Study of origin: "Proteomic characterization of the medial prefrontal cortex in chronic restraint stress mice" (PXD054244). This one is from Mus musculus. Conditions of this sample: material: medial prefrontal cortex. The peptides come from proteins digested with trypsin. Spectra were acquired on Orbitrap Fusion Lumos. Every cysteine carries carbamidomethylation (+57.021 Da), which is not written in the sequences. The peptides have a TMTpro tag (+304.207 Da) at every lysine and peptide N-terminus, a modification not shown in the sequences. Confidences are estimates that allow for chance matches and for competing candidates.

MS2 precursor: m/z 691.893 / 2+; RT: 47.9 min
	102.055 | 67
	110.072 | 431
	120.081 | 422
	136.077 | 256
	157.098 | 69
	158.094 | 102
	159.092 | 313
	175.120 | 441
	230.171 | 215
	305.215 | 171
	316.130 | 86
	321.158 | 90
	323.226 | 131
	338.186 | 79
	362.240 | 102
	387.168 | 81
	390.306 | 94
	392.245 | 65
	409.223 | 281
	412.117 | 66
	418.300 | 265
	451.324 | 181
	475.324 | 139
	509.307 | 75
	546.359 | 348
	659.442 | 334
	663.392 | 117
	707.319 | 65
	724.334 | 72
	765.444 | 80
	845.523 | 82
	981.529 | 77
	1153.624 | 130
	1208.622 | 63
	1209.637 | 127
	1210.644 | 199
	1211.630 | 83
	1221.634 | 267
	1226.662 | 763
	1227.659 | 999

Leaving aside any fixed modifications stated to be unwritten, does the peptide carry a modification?
No, none to report.

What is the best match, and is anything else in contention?
GLAIWEAYR
Probability correct: 99%

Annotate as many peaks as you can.
mz,ion
102.055,immonium E
136.077,immonium Y
158.094,y1-17
159.092,immonium W
175.120,y1
305.215,tag ion
321.158,y2-17
338.186,y2
362.240,b1
387.168,int WEA
409.223,y3
475.324,b2
546.359,b3
659.442,b4
707.319,y5-17
724.334,y5
845.523,b5

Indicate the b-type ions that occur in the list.
b1, b2, b3, b4 and b5.

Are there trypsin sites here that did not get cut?
No, none.

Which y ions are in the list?
y1, y2, y3 and y5.